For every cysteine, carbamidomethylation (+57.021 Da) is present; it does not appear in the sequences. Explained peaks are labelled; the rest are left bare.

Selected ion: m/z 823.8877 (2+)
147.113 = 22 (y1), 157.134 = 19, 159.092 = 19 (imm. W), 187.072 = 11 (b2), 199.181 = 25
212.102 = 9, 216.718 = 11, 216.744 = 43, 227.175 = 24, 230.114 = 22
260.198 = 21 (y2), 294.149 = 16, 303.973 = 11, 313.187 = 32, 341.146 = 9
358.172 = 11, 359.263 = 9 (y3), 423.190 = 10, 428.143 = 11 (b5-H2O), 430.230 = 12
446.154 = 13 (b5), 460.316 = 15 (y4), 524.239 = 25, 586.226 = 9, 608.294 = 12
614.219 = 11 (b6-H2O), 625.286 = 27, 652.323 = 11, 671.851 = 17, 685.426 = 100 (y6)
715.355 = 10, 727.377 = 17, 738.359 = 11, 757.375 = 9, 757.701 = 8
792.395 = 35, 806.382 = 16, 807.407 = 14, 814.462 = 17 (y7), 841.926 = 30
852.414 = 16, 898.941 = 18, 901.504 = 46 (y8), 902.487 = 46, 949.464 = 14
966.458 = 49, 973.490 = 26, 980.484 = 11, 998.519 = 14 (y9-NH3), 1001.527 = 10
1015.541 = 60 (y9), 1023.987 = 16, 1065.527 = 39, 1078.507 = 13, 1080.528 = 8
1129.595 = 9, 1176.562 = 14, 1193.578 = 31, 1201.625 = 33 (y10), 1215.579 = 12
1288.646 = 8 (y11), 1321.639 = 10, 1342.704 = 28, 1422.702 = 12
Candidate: ADDGSWNSEPQTVIK (99%)
Modified residues: none; Chemical formula: C70H107N19O27; Calculated mass: 1645.7584 Da; Intensity explained: 32%; Bonds covered: 11 of 14; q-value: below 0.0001; From protein: Rho guanine nucleotide exchange factor 10 (ARHGEF10, E1BH05); Protein positions: 1048-1062; Protein's organism: Bos taurus; Order not fixed by the main ion series: A1-D2, D3-G4, P10-Q11

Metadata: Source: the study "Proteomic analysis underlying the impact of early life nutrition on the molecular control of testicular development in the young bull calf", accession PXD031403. Sample species: Bos taurus. The sample: material: testes parenchyma. The proteins had been digested by trypsin. Setup: Q Exactive, HCD.